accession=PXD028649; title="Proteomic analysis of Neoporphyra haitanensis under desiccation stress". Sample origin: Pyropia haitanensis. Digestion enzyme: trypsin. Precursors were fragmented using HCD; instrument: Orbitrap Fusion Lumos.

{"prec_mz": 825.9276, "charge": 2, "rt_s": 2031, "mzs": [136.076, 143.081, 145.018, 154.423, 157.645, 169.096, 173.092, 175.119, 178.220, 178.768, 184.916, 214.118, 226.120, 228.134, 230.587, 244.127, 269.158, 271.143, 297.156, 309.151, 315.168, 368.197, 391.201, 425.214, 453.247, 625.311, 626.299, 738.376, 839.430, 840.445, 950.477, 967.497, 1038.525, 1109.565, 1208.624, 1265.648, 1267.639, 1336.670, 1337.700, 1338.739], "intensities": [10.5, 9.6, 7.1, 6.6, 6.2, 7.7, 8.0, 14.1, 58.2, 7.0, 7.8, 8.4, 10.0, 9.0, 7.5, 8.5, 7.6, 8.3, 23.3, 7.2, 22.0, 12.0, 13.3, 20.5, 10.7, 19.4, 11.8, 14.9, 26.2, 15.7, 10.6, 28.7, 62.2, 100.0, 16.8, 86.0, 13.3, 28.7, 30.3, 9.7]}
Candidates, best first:
- AAATAGVAAQTLSFSER (99%)
Matched intensity: 66%; Bonds covered: 12 of 16; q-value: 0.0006; Source protein: Uncharacterized protein (I4F81_001431, A0ACC3BMW6); Residues: 39-55
Fragment annotation: b2 at 143.081 | internal AT at 173.092 | y1 at 175.119 | b3 at 214.118 | internal AAT-H2O at 226.120 | internal AGV at 228.134 | internal AAT at 244.127 | b4-H2O at 297.156 | b4 at 315.168 | b5-H2O at 368.197 | y3 at 391.201 | b6-H2O at 425.214 | y6 at 738.376 | y7 at 839.430 | y8 at 967.497 | y9 at 1038.525 | y10 at 1109.565 | y11 at 1208.624 | y12 at 1265.648 | y13 at 1336.670